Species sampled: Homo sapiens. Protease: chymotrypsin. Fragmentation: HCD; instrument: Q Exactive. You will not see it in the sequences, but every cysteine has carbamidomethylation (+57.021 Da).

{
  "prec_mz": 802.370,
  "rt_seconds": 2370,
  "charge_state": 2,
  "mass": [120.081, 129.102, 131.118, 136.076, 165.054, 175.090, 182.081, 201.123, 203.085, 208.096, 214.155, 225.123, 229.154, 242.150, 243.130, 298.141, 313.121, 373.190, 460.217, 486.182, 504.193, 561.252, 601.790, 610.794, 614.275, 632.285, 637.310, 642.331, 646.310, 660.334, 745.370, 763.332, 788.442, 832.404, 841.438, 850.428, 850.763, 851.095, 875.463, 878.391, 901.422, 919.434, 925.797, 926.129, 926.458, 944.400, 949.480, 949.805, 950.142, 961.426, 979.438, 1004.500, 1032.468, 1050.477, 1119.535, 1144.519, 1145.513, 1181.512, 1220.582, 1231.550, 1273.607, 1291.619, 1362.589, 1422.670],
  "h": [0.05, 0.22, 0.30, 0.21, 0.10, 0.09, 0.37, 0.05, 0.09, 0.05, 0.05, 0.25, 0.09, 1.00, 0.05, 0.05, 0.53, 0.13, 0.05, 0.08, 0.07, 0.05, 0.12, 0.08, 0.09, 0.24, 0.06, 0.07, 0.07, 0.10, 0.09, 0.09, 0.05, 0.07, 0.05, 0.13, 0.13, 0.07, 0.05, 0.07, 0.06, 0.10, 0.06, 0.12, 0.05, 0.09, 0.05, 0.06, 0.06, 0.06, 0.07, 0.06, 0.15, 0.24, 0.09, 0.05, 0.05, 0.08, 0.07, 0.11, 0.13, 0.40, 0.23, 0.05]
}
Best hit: LQMSSLKSEDTAMY, near certain
Modifications: none
Chemical formula: C67H110N16O25S2
Intensity explained: 58%
Bond coverage: 10 of 13
Observed mass: 1602.725 Da
Identified fragments:
imm(Y) 136.076
internal-AM-CO 175.090
y1+ 182.081
internal-SL 201.123
internal-AM 203.085
a2+ 214.155
b2-NH3+ 225.123
b2+ 242.150
y2+ 313.121
b3+ 373.190
b11-H2O++ 601.790
b11++ 610.794
b12-H2O++ 637.310
b6-H2O+ 642.331
b12++ 646.310
b6+ 660.334
b8+ 875.463
y8+ 944.400
b9+ 1004.500
b10+ 1119.535
y10+ 1144.519
y10+ isotope 1145.513
b11+ 1220.582
y11+ 1231.550
b12-H2O+ 1273.607
b12+ 1291.619
y12+ 1362.589
b13+ 1422.670